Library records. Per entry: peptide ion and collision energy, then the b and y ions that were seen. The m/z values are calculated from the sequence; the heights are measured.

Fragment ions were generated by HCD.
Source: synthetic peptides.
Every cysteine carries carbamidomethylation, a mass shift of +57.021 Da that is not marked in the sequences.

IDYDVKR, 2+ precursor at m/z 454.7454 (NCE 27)
<pre>
175.119 = 159 (y1)
229.118 = 541 (b2)
259.158 = 22 (y4++)
303.214 = 89 (y2)
340.690 = 1000 (y5++)
392.182 = 23 (b3)
398.203 = 615 (y6++)
402.282 = 295 (y3)
507.209 = 46 (b4)
517.309 = 378 (y4)
606.277 = 7 (b5)
680.373 = 844 (y5)
734.372 = 2 (b6)
795.400 = 875 (y6)
</pre>

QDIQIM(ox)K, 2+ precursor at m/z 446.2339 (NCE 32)
<pre>
147.113 = 570 (y1)
244.093 = 234 (b2)
268.149 = 31 (y4++)
294.148 = 1000 (y2)
324.691 = 64 (y5++)
357.177 = 260 (b3)
407.232 = 708 (y3)
485.235 = 49 (b4)
535.291 = 514 (y4)
598.320 = 20 (b5)
648.375 = 248 (y5)
745.355 = 26 (b6)
763.402 = 138 (y6)
</pre>

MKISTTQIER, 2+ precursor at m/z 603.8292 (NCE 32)
<pre>
175.119 = 84 (y1)
260.143 = 300 (b2)
304.162 = 21 (y2)
373.227 = 231 (b3)
417.246 = 21 (y3)
460.259 = 23 (b4)
538.309 = 165 (y9++)
545.304 = 32 (y4)
561.307 = 7 (b5)
646.352 = 91 (y5)
662.354 = 4 (b6)
747.400 = 151 (y6)
790.413 = 15 (b7)
834.432 = 847 (y7)
903.497 = 16 (b8)
947.516 = 1000 (y8)
1032.539 = 8 (b9)
1075.611 = 57 (y9)
</pre>

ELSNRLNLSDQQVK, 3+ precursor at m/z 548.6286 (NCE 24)
<pre>
147.113 = 94 (y1)
243.134 = 88 (b2)
246.181 = 15 (y2)
309.166 = 21 (y5++)
352.682 = 70 (y6++)
374.240 = 18 (y3)
409.224 = 65 (y7++)
502.298 = 89 (y4)
600.310 = 22 (b5)
600.838 = 59 (y10++)
617.325 = 421 (y5)
657.860 = 133 (y11++)
699.852 = 19 (b12++)
701.376 = 1000 (y12++)
704.357 = 717 (y6)
713.394 = 14 (b6)
757.918 = 59 (y13++)
817.441 = 192 (y7)
827.437 = 62 (b7)
931.484 = 83 (y8)
940.521 = 17 (b8)
</pre>

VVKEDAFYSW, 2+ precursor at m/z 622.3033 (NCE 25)
<pre>
199.144 = 119 (b2)
205.097 = 727 (y1)
292.129 = 1000 (y2)
327.239 = 15 (b3)
455.193 = 123 (y3)
456.282 = 30 (b4)
476.742 = 41 (b8++)
520.258 = 60 (b9++)
571.309 = 56 (b5)
572.769 = 7 (y9++)
602.261 = 29 (y4)
642.346 = 101 (b6)
673.298 = 13 (y5)
789.414 = 333 (b7)
917.368 = 12 (y7)
952.477 = 482 (b8)
1039.510 = 438 (b9)
1045.463 = 320 (y8)
1144.531 = 47 (y9)
</pre>

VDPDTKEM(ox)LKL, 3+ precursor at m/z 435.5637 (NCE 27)
<pre>
132.102 = 31 (y1)
215.103 = 310 (b2)
260.197 = 54 (y2)
373.281 = 11 (y3)
389.231 = 9 (y6++)
393.187 = 2 (b7++)
439.754 = 144 (y7++)
497.268 = 129 (y8++)
520.316 = 15 (y4)
545.794 = 1000 (y9++)
603.308 = 123 (y10++)
649.359 = 35 (y5)
777.454 = 22 (y6)
878.502 = 59 (y7)
993.529 = 35 (y8)
</pre>

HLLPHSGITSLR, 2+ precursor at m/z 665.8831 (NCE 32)
<pre>
175.119 = 49 (y1)
251.150 = 556 (b2)
288.203 = 4 (y2)
364.234 = 224 (b3)
375.235 = 9 (y3)
435.743 = 101 (y8++)
461.287 = 4 (b4)
476.283 = 11 (y4)
484.270 = 141 (y9++)
540.812 = 57 (y10++)
589.367 = 6 (y5)
597.354 = 12 (y11++)
646.388 = 44 (y6)
733.420 = 96 (y7)
855.484 = 4 (b8)
870.479 = 66 (y8)
967.532 = 1000 (y9)
1080.616 = 340 (y10)
1156.647 = 5 (b11)
1193.700 = 55 (y11)
</pre>

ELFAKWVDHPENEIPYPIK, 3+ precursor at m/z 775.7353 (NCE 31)
<pre>
147.113 = 473 (y1)
243.134 = 495 (b2)
260.197 = 84 (y2)
357.250 = 1000 (y3)
390.202 = 229 (b3)
461.239 = 72 (b4)
520.313 = 102 (y4)
563.788 = 50 (b9++)
589.334 = 29 (b5)
600.319 = 451 (y10++)
617.366 = 672 (y5)
668.848 = 120 (y11++)
676.835 = 58 (b11++)
726.362 = 77 (y12++)
730.450 = 132 (y6)
733.857 = 96 (b12++)
775.414 = 158 (b6)
775.896 = 361 (y13++)
798.378 = 401 (b13++)
854.920 = 341 (b14++)
859.492 = 59 (y7)
868.936 = 376 (y14++)
874.482 = 22 (b7)
903.446 = 49 (b15++)
932.983 = 227 (y15++)
968.502 = 237 (y16++)
973.535 = 230 (y8)
984.978 = 94 (b16++)
989.509 = 93 (b8)
1042.036 = 195 (y17++)
1098.578 = 64 (y18++)
1102.578 = 102 (y9)
1126.568 = 234 (b9)
1199.631 = 360 (y10)
1336.690 = 56 (y11)
1466.706 = 58 (b12)
</pre>